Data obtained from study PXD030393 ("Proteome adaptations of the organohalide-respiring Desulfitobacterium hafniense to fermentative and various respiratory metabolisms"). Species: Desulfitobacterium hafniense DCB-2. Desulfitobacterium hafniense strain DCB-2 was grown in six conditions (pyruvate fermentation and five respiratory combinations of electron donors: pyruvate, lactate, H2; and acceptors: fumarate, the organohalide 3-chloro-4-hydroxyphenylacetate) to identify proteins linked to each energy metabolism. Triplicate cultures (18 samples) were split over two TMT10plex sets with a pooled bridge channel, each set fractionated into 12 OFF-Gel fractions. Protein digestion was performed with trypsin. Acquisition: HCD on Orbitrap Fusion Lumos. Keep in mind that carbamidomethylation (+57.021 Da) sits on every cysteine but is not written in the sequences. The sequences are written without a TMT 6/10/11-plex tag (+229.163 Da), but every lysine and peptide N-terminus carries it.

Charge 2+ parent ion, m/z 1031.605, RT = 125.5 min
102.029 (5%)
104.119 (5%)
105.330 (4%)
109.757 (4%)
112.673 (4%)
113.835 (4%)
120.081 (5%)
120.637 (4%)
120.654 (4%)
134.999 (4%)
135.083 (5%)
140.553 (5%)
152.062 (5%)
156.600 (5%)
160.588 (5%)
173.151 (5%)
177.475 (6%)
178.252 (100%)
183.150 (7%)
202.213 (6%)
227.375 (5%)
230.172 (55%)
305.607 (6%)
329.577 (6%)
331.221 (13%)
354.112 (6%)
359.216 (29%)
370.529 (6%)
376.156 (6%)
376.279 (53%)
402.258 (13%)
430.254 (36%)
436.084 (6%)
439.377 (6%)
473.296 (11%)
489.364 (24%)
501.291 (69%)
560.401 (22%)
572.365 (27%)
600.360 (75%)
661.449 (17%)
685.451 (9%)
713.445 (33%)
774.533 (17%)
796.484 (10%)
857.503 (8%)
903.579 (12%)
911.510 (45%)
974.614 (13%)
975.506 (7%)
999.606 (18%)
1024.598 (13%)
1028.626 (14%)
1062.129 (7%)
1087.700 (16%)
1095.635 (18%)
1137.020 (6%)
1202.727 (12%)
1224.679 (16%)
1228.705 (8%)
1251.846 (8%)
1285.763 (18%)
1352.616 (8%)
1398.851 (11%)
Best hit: EAAVLM[+15.9949]DLAELTALK [99%]
Modified residues: oxidation on M6 | Monoisotopic mass: 2061.1797 Da | Share of listed intensity explained: 71% | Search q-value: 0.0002 | Protein: Translational regulator CsrA (csrA, B8FTV6) | Species: Desulfitobacterium hafniense | Precursor neutral mass: 2061.195 Da | Order not shown by the fragments: none
Annotated peaks: 230.172 (intact tag) | 331.221 (a1) | 359.216 (b1) | 376.156 (int(LM[+15.9949]D)) | 376.279 (y1) | 402.258 (a2) | 430.254 (b2) | 473.296 (a3) | 489.364 (y2) | 501.291 (b3) | 560.401 (y3) | 572.365 (a4) | 600.360 (b4) | 661.449 (y4) | 685.451 (a5) | 713.445 (b5) | 774.533 (y5) | 796.484 (b6-CH4SO) | 903.579 (y6) | 911.510 (b7-CH4SO) | 974.614 (y7) | 975.506 (b7) | 999.606 (parent-CH4SO(2+)) | 1024.598 (b8-CH4SO) | 1087.700 (y8) | 1095.635 (b9-CH4SO) | 1202.727 (y9) | 1224.679 (b10-CH4SO) | 1285.763 (y10-CH4SO) | 1398.851 (y11-CH4SO)